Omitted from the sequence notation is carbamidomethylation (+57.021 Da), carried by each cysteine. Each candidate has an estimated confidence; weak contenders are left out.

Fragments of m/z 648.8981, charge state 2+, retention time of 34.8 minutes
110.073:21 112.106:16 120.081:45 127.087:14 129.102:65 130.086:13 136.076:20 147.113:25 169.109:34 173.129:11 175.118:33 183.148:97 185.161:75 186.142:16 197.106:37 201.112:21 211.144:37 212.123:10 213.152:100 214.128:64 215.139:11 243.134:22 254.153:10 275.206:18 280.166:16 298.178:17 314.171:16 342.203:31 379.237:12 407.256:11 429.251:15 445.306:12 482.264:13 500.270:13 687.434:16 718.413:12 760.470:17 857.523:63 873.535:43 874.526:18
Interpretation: VNPLSVLEAVKK
How sure: high
Calculated mass: 1295.7813 Da | Intensity explained: 17% | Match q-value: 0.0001 | Order taken from the database: V1-L4, S5-V6, L7-E8, A9-V10
Fragment assignments: y1-H2O 129.10; y1-NH3 130.09; y1 147.11; y2 275.21; y4 445.31; y6 687.43; y8 873.54

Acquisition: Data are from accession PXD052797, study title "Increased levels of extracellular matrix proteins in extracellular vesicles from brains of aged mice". Taxonomy: Mus musculus. Sample conditions: strain: C57BL/6J; material: brain extracellular vesicles. The protease used was trypsin. Instrument | Q Exactive HF.